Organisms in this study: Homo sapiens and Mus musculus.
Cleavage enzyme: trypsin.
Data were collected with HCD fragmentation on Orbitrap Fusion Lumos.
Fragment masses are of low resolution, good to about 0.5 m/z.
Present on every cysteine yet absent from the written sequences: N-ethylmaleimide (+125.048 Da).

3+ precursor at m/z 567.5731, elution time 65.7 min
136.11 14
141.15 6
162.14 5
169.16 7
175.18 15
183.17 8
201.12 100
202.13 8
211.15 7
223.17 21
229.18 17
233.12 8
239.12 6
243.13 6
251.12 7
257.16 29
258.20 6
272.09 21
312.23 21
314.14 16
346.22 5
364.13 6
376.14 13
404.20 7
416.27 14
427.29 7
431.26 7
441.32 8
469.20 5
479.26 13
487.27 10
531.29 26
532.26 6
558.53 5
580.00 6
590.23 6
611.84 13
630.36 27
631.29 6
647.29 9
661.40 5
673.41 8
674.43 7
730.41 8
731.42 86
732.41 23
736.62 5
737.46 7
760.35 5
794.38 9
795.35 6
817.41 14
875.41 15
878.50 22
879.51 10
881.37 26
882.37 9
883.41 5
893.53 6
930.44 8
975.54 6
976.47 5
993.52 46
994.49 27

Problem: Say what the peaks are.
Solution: 175.18 -> y1, 312.23 -> y2, 427.29 -> y3, 590.23 -> y4, 794.38 -> y6, 881.37 -> y7, 441.32 -> y7²⁺, 611.84 -> y9²⁺, 229.18 -> b2, 479.26 -> b4, 211.15 -> b2-H2O, 201.12 -> a2, 136.11 -> imm. Y, 795.35 -> y6 isotope, 882.37 -> y7 isotope

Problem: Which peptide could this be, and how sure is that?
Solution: DLSYCLSGM(ox)YDHR [99%]

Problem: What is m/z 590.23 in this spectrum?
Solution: The ion y4 accounts for m/z 590.23: the last 4 residues (YDHR), charge 1+.